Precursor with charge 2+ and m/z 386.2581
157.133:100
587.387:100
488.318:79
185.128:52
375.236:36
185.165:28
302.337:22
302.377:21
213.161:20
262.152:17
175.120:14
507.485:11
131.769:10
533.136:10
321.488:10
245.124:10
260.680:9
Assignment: ALVLLSR - 99%
Modified residues: none
Elemental formula: C35H66N10O9
Theoretical neutral mass: 770.5014 Da
Matched intensity: 83%
Bond coverage: 5 of 6
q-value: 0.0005
Protein: Target of rapamycin complex 1 subunit KOG1 (KOG1, P38873)
Residues: 570-576
Organism: Saccharomyces cerevisiae
Residues whose order the peaks leave open: A1-L2
Interpreted peaks: y1 = 175.120, y2 = 262.152, y3 = 375.236, y4 = 488.318, y5 = 587.387, b2 = 185.128, y2-NH3 = 245.124, a2 = 157.133, internal-LV-CO = 185.165, internal-LV = 213.161

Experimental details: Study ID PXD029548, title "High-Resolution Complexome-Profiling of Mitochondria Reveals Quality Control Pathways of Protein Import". The sample derives from Saccharomyces cerevisiae. Conditions of this sample: material: isolated mitochondria; extract: digitonin-solubilised protein complexes, blue native gel slice; fraction: gel slice 113. For digestion, trypsin was used. Acquired on Orbitrap Exploris 480.